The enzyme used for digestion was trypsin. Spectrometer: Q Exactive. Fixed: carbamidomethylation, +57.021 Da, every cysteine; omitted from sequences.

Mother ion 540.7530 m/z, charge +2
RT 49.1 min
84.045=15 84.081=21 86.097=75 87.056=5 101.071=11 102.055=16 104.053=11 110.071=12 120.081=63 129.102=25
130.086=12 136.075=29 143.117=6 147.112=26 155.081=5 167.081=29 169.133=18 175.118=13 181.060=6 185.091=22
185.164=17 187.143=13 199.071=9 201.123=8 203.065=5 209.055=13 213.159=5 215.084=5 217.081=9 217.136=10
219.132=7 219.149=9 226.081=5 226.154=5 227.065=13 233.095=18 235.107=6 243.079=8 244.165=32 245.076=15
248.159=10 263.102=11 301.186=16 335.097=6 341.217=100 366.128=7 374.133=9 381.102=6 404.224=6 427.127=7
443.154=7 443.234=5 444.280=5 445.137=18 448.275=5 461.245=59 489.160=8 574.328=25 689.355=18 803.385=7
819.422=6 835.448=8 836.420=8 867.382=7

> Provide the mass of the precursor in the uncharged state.
(m/z − 1.00728) × 2 = 1079.491 Da.

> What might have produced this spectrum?
EDFDIGTQR (confident, 99%)

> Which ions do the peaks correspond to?
immonium L/I (86.097), immonium F (120.081), y4 (461.245), y5 (574.328), y6 (689.355), a1 (102.055), immonium E-H2O (84.045), b2 (245.076), b2-H2O (227.065), y1 (175.118), immonium Q (101.071), b3-H2O (374.133), a2 (217.081), y7 (836.420), b4-H2O (489.160), y3 (404.224), y4-H2O (443.234)

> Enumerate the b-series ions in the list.
b2.

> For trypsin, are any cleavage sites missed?
The peptide contains none.

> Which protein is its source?
Interferon-induced GTP-binding protein Mx (MX1, A0A671ULV6), residues 673 to 681 (not unique: other genes encoding it, 1).